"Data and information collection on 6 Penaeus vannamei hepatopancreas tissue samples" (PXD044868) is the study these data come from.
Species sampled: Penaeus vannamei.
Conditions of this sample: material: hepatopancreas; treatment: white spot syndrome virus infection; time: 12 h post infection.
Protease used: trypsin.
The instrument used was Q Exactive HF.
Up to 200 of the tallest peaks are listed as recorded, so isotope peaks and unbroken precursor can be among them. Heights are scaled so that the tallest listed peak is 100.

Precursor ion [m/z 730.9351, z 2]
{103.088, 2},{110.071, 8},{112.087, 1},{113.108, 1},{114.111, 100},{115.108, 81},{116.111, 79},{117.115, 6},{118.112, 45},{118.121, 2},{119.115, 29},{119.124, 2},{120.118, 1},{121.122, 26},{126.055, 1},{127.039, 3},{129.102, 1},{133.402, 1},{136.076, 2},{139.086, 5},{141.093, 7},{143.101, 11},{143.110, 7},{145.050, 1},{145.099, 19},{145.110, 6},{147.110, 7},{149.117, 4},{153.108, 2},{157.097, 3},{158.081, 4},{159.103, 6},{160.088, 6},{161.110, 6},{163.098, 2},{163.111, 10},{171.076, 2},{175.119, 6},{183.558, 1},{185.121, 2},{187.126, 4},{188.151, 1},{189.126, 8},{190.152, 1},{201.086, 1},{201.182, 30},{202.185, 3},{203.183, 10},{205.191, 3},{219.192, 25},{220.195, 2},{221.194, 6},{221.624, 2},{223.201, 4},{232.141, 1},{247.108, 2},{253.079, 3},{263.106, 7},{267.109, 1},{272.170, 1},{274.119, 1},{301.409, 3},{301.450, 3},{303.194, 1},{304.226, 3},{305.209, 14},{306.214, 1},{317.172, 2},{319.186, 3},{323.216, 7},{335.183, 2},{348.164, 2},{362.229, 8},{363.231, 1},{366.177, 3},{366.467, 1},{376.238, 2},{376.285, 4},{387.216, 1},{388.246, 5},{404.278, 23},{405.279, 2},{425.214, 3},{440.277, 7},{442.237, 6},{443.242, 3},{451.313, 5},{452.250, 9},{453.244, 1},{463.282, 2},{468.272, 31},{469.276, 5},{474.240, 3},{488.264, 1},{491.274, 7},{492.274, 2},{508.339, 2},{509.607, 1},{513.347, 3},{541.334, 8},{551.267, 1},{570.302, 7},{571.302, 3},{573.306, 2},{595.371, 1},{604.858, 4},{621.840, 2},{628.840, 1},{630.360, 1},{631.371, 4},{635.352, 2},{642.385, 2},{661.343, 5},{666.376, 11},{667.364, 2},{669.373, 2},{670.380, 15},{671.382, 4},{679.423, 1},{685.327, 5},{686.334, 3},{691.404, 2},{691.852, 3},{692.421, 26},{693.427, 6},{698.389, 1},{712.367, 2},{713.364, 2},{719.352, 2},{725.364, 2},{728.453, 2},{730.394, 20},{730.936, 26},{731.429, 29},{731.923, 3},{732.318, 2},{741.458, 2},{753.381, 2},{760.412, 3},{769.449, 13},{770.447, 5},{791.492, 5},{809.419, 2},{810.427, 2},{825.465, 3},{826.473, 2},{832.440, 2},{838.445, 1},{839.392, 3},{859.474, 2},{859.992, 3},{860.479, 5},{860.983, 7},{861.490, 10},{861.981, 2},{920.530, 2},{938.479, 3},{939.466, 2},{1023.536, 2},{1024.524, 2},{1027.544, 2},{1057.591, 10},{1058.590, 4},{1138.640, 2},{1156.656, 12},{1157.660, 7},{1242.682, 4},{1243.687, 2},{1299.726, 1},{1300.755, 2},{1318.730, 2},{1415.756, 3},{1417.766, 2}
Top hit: [iTRAQ8plex]-VHEVPSGK[iTRAQ8plex]
Confidence: 0.99
Explained intensity: 49%
Cleavages seen: 7 of 7
Precursor neutral mass: 1459.856 Da
Order taken from the database: none
Explained peaks: tag reporter at 114.111, tag reporter at 115.108, tag reporter at 116.111, tag reporter at 118.112, tag reporter at 119.115, y4 at 692.421, tag reporter at 121.122, parent 2+ at 730.936, b1 at 404.278, b3 at 670.380, cleaved tag at 305.209, b4 at 769.449, y7 at 1057.591, y6-NH3 2+ at 452.250, imm H at 110.071, b2 at 541.334, y4 isotope at 693.427, tag reporter at 117.115, b4 isotope at 770.447, y5 at 791.492, y1 at 451.313, b3 isotope at 671.382, a1 at 376.285, y7 isotope at 1058.590, int. HEV at 366.177, a2 at 513.347, y2 at 508.339, b1 isotope at 405.279, tag reporter at 118.121, a3 at 642.385, y6 at 920.530, int. HEV-H2O at 348.164, y3 at 595.371, tag reporter at 120.118, cleaved tag isotope at 306.214, tag reporter at 113.108